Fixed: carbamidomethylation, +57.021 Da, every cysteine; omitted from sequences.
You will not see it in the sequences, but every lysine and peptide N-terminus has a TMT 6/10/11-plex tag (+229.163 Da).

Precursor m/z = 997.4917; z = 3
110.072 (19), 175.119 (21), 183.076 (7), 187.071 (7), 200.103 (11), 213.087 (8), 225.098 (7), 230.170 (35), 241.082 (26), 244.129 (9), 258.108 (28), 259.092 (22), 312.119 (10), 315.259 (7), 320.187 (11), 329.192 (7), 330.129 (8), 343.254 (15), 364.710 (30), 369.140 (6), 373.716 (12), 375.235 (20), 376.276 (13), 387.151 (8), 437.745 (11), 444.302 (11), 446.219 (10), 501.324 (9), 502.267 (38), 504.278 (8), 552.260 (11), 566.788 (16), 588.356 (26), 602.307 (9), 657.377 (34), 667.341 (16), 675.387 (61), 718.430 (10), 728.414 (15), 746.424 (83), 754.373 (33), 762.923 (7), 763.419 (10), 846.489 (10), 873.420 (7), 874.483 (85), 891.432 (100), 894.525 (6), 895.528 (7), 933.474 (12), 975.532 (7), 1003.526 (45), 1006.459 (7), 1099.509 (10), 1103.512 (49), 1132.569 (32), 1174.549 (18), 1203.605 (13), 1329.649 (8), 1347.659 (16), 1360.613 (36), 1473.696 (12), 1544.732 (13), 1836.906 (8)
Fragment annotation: 175.119 y(1) +R; 375.235 y(3) +SL; 504.278 y(4) +E; 667.341 y(5) +Y; 754.373 y(6) +S; 891.432 y(7) +H; 446.219 y(7)++; 1006.459 y(8) +D; 1103.512 y(9) +P; 552.260 y(9)++; 1174.549 y(10) +A; 1360.613 y(12) +GE; 1473.696 y(13) +L; 1544.732 y(14) +A; 343.254 b(1) +L; 444.302 b(2) +T; 501.324 b(3) +G; 588.356 b(4) +S; 675.387 b(5) +S; 746.424 b(6) +A; 874.483 b(7) +Q; 1003.526 b(8) +E; 1132.569 b(9) +E; 1203.605 b(10) +A; 1347.659 b(12) +SG; 244.129 y(4)-NH3++; 873.420 y(7)-H2O; 657.377 b(5)-H2O; 728.414 b(6)-H2O; 1329.649 b(12)-H2O; 315.259 a(1); 718.430 a(6); 846.489 a(7); 975.532 a(8); 187.071 int. GE; 200.103 int. AQ; 213.087 int. PD; 225.098 int. HS; 241.082 int. EE-H2O; 258.108 int. QE; 259.092 int. EE; 312.119 int. EEA-H2O; 330.129 int. EEA; 369.140 int. QEE-H2O; 387.151 int. QEE; 110.072 immonium H; 230.170 intact tag
Possible peptides: {"LTGSSAQEEASGVALGEAPDHSYESLR": "99%"}
Mods: only the fixed ones | Molecular formula: C123[13C]4H201N34[15N]O48 | Calculated monoisotopic mass: 2989.4468 Da | Matched intensity: 83% | Cleavages seen: 23 of 26 | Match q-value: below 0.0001 | Protein's organism: Homo sapiens

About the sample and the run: The biological source of the sample is Homo sapiens. Sample details: run type: fraction series; material: cells; fraction: 2. Proteolysis: trypsin. Run on Q Exactive HF, fragmented with HCD.